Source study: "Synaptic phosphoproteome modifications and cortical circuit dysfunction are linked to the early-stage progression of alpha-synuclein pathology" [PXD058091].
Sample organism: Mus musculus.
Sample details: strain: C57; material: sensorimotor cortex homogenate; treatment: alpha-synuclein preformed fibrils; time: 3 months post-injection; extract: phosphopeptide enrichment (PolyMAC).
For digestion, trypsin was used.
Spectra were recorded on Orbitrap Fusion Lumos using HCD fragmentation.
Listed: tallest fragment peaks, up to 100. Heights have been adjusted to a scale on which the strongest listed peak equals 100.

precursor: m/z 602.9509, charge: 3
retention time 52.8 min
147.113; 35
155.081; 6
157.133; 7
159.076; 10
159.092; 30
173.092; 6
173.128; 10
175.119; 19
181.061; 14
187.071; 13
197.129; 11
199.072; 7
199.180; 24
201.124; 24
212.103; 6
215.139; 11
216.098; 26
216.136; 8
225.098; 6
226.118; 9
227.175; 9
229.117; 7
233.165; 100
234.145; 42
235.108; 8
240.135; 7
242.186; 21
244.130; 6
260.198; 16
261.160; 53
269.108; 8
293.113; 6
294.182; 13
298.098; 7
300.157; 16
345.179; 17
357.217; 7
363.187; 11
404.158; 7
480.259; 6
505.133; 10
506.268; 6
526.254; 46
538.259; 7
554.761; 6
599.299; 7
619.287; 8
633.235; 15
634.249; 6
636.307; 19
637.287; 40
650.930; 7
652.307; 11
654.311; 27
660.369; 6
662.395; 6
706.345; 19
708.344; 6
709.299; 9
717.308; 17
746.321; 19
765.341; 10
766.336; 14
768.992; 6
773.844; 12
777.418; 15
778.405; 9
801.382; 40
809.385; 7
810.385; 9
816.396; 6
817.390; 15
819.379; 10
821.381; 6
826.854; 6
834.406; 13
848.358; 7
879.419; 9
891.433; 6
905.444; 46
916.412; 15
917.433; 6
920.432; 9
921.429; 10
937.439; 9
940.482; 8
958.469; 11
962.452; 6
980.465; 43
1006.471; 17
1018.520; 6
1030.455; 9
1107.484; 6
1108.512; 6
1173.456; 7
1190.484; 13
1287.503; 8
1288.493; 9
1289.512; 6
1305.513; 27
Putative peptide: FLIKN[Deamidated]C[Carbamidomethyl]NDFQYESK
How sure: 0.98
Alternative assignments: -
Elemental formula: C81H119N19O26S; Calculated monoisotopic mass: 1805.8294 Da; Error: +0.8 ppm; Bond coverage: 12 of 13; Source protein: 14-3-3 protein eta (Ywhah, P68510); Residues: 107-120; Residues the ladder does not order: F1-L2
Peak assignments:
mz,ion
147.113,y1
234.145,y2
363.187,y3
526.254,y4
654.311,y5
801.382,y6
916.412,y7
1030.455,y8
1190.484,y9
1305.513,y10
717.308,y11²⁺
773.844,y12²⁺
261.160,b2
891.433,b7
1006.471,b8
216.136,y2-H2O
345.179,y3-H2O
173.092,y3-H2O²⁺
636.307,y5-H2O
637.287,y5-NH3
1173.456,y9-NH3
1287.503,y10-H2O
1288.493,y10-NH3
765.341,y12-NH3²⁺
821.381,y13-H2O²⁺
233.165,a2
199.180,int LI-CO
227.175,int LI
242.186,int IK
244.130,int KN[Deamidated]
293.113,int YE
357.217,int IKN[Deamidated]